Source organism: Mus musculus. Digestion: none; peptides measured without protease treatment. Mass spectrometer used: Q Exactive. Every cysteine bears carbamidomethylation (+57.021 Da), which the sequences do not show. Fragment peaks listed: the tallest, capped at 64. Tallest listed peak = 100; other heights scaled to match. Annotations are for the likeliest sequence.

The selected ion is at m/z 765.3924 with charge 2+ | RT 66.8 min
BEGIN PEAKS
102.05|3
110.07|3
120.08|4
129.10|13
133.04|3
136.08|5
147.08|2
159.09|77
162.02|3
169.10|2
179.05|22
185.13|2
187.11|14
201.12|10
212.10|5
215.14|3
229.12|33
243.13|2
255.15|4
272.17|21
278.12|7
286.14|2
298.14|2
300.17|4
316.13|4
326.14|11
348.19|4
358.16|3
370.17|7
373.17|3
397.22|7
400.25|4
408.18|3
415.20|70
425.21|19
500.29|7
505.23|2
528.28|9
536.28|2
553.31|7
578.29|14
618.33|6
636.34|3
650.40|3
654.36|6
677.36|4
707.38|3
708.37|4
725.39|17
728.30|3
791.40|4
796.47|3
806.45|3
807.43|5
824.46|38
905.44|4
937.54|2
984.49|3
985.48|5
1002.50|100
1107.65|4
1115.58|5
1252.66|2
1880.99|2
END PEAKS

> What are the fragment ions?
179.05: y1+ | 278.12: y2+ | 578.29: y5+ | 677.36: y6+ | 791.40: y7+ | 905.44: y8+ | 1002.50: y9+ | 1115.58: y10+ | 229.12: b2+ | 415.20: b3+ | 528.28: b4+ | 1252.66: b11+ | 984.49: y9-H2O+ | 985.48: y9-NH3+ | 201.12: a2+ | 500.29: a4+ | 212.10: PN internal | 272.17: WI-CO internal | 300.17: WI internal | 316.13: EW internal | 326.14: PNN internal | 397.22: WIP internal | 400.25: VKTA internal | 425.21: PNNV internal | 553.31: PNNVK internal | 654.36: PNNVKT internal | 102.05: imm. E | 133.04: imm. C(cam) | 159.09: imm. W

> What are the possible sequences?
VEWIPNNVKTAVC - high, 99%

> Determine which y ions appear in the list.
y1, y2, y5, y6, y7, y8, y9 and y10.

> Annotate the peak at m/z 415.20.
Ion b3+ is the peak at m/z 415.20: the first 3 residues (VEW), charge 1+.